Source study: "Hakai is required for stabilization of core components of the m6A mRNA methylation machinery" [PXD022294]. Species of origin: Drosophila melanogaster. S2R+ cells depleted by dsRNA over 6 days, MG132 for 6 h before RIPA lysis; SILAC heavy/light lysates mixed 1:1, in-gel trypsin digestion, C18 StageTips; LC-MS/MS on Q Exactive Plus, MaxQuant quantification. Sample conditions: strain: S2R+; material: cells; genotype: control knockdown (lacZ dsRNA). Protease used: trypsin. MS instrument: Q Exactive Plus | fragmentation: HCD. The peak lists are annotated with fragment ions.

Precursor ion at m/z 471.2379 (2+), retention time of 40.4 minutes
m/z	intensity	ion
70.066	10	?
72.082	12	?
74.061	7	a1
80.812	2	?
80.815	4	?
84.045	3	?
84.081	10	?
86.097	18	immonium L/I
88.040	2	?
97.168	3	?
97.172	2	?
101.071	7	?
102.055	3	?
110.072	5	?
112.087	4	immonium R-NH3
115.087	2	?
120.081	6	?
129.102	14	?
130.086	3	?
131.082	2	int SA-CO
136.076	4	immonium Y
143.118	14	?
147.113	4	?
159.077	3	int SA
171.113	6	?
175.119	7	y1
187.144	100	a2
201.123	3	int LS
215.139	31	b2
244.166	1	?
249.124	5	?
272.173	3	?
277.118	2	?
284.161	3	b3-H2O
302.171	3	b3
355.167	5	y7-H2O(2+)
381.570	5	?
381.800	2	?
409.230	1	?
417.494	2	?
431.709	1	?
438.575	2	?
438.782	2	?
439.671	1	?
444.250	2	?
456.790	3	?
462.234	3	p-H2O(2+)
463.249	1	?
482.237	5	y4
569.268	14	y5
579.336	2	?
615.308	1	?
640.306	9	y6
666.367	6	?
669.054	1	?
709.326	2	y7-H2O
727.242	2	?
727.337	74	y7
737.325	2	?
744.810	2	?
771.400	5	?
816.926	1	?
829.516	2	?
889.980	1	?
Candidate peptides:
- TLSASGSYR | secure
Mods: none
Formula: C39H64N12O15
Error: -0.2 ppm
Explained intensity: 64%
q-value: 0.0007
Neutral mass: 940.461 Da
Order taken from the database: T1-L2, G6-Y8